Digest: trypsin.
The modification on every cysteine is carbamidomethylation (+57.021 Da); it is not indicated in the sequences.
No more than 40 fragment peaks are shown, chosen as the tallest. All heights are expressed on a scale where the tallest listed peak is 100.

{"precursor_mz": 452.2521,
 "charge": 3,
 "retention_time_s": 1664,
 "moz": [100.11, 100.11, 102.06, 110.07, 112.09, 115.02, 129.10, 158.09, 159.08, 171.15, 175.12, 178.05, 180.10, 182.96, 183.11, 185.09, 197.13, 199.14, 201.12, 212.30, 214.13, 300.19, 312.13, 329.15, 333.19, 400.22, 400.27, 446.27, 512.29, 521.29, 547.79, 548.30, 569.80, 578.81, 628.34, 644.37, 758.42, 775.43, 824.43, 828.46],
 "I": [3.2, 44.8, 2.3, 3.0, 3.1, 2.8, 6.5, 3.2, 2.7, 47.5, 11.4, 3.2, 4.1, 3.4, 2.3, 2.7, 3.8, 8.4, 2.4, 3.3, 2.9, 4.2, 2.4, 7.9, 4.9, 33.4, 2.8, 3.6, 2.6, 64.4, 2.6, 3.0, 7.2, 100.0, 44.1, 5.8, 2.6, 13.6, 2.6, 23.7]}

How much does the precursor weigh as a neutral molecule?
Subtract 1.00728 from the m/z and multiply the result by 3: 1353.734 Da.

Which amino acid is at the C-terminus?
Arginine, i.e. R.

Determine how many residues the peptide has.
Its length is 13 residues.

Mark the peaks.
112.09 imm R-NH3 | 158.09 y1-NH3 | 159.08 int. GT | 171.15 a2 | 175.12 y1 | 185.09 int. PS | 199.14 b2 | 214.13 int. GR | 329.15 int. DGR | 333.19 y3 | 446.27 y4 | 512.29 y10-H2O^2 | 521.29 y10^2 | 569.80 y11-H2O^2 | 578.81 y11^2 | 628.34 y12^2 | 644.37 y6 | 828.46 y8

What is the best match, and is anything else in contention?
VVDGRPSPTLGTR
Match confidence: very high
Competing matches: none found

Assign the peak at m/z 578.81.
m/z 578.81 is labelled y11^2, which refers to the last 11 residues (DGRPSPTLGTR), charge 2+.